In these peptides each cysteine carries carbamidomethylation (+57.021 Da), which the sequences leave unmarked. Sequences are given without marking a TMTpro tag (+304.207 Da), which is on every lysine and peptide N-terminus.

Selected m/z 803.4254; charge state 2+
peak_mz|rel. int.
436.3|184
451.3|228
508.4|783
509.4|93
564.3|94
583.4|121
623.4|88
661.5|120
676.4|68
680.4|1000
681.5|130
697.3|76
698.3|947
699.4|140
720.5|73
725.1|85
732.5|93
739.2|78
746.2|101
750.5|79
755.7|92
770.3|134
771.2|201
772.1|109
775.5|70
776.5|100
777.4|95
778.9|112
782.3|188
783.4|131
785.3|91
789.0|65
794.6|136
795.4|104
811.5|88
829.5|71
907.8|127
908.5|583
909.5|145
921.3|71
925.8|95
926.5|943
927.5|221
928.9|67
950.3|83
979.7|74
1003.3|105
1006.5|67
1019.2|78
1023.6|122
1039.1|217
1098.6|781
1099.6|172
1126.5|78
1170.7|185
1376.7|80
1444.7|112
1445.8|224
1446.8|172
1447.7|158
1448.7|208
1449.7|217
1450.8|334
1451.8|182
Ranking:
* MFDLN[Deamidated]GDGK - 99%
Elemental formula: C58[13C]14H114N12[15N]4O22S
Theoretical neutral mass: 1604.8365 Da
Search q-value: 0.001
Observed mass: 1604.836 Da
Order not fixed by the main ion series: none
Annotated peaks: y1 = 451.3, y2 = 508.4, y3 = 623.4, y4 = 680.4, y6 = 908.5, y7 = 1023.6, y8 = 1170.7, b1 = 436.3, b2 = 583.4, b3 = 698.3, b4 = 811.5, b5 = 926.5, b7 = 1098.6, y7-NH3 = 1006.5, precursor-H2O^2 = 794.6, y2 M+1 = 509.4, y4 M+1 = 681.5, b3 M+1 = 699.4, y6 M+1 = 909.5, b5 M+1 = 927.5, b7 M+1 = 1099.6

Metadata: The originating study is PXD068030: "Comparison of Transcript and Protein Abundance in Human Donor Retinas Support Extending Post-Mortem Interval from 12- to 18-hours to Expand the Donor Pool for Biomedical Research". Sample organism: Homo sapiens. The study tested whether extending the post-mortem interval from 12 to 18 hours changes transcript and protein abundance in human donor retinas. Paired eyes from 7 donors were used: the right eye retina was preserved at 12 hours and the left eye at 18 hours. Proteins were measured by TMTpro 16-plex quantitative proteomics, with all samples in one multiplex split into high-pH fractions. The digestion used trypsin. The spectra come from Orbitrap Eclipse, and fragmentation was by CID. Fragment m/z values are accurate only to about 0.5.